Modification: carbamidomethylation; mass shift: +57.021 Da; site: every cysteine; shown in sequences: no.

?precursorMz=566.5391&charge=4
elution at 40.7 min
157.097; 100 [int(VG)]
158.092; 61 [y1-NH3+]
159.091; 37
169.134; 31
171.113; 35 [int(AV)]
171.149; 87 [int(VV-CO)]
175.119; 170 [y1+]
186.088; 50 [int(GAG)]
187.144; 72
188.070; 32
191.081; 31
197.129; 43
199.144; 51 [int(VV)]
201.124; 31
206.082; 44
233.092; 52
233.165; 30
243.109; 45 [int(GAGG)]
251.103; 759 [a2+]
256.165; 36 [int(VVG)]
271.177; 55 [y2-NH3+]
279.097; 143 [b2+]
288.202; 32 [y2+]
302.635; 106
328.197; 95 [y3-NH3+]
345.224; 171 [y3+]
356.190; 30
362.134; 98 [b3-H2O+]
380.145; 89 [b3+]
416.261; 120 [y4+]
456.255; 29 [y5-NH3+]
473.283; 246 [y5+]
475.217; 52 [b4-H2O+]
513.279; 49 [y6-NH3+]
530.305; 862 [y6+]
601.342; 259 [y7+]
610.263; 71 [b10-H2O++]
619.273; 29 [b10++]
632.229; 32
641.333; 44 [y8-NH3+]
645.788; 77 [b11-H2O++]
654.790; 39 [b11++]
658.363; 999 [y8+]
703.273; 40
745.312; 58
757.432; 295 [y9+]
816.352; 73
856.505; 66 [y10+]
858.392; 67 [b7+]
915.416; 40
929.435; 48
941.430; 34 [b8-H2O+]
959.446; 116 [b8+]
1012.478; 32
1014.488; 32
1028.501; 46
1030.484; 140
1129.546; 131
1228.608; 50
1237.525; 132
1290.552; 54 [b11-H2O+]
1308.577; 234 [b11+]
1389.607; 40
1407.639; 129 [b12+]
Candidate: DYTIIDHTYDAVVVGAGGAGLR (99%)
Modifications: none
Error: -0.3 ppm
Bonds covered: 16 of 21
Precursor neutral mass: 2262.127 Da

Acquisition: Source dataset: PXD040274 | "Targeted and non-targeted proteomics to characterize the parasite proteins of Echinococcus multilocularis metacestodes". The biological source of the sample is Echinococcus multilocularis. Experimental condition: material: metacestode vesicle tissue; method: nanoLC C18, Q Exactive, data-dependent label-free. The digesting enzyme was trypsin. Fragmentation was done with HCD.